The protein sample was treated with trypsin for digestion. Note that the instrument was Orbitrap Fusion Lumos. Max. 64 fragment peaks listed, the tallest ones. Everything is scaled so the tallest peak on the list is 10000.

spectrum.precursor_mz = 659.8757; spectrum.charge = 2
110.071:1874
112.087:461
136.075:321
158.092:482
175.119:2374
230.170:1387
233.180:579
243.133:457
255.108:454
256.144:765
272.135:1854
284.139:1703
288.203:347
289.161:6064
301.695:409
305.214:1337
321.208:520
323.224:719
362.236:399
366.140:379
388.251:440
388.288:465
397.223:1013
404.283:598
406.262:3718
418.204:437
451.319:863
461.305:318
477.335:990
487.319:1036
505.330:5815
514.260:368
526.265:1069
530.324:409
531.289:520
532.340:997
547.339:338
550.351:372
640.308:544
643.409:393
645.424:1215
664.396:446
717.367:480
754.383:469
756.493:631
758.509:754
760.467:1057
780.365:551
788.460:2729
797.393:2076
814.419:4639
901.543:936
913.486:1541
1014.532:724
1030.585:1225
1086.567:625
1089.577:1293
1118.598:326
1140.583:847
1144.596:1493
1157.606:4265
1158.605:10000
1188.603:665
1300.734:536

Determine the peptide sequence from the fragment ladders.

Precursor (2+) at m/z 659.8757: neutral mass 1317.737 Da.

y ions read from the C-terminal end; the starting point is water plus a proton (19.018):
y1 175.119: +156.101 = R
y2 289.161: +114.042 = N
y3 418.204: +129.043 = E
y4 531.289: +113.085 = L/I
y5 717.367: +186.078 = W
y6 814.419: +97.052 = P
y7 913.486: +99.067 = V
The whole peptide (MH+) lies 405.26 above the last y ion, matching T with the terminal +304.21

b series, N-terminal residue first, counted from a proton (1.007):
b1 406.262: +405.255 = T with the terminal +304.21
b2 505.330: +99.068 = V
b4 788.460: +283.130 = maybe P + W; order not shown
b5 901.543: +113.083 = L/I
b6 1030.585: +129.042 = E
Step from the last b ion to MH+ less water: 270.15 = maybe N + R; order not shown

The matched peptide is [TMTpro]-TVPWLENR, calculated mass 1317.737 Da. The ladders do not distinguish L from I.

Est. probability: 0.99
Fragment assignments: Imm-R-NH3 112.087 | y1-NH3 158.092 | y1 175.119 | internal LE 243.133 | internal PW-CO 256.144 | y2-NH3 272.135 | internal PW 284.139 | y2 289.161 | cleaved tag 305.214 | internal PWL 397.223 | b1 406.262 | y3 418.204 | a2 477.335 | b2-H2O 487.319 | b2 505.330 | y4-NH3 514.260 | internal PWLE 526.265 | y4 531.289 | internal PWLEN 640.308 | y5 717.367 | a4 760.467 | b4 788.460 | y6-NH3 797.393 | y6 814.419 | b5 901.543 | y7 913.486 | b6 1030.585